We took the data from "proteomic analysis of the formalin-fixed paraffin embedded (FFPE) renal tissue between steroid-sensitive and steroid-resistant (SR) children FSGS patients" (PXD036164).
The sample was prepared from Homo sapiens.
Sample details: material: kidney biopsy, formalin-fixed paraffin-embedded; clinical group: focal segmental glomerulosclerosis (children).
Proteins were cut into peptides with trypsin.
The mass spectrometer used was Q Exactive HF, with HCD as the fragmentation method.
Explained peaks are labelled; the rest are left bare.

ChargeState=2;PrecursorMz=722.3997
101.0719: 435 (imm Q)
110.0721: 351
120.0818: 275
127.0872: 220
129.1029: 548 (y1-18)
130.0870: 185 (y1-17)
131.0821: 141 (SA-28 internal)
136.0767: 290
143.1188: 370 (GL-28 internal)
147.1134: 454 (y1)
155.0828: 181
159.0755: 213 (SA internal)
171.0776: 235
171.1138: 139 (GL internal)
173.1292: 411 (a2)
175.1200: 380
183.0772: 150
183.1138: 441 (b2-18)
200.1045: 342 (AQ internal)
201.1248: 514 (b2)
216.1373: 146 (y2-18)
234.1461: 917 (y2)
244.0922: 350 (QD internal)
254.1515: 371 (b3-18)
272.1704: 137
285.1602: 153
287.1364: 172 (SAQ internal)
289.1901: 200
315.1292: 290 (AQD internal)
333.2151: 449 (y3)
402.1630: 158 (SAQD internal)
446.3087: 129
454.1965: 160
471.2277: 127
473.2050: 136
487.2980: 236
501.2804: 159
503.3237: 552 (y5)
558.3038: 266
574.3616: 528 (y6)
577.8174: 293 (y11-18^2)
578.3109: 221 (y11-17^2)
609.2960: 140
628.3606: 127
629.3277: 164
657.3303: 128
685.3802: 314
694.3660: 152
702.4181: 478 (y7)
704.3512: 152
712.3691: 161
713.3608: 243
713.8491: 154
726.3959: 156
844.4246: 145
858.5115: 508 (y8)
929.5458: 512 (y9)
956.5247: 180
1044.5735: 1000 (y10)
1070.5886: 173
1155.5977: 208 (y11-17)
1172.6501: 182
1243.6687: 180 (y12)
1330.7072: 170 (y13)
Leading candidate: ISAQDAK(fo)QAGLVSK, 0.90
Modifications: formylation on K7
Calculated mass: 1442.7729 Da
Explained intensity: 65%
Cleavages seen: 11 of 13
Precursor neutral mass: 1442.785 Da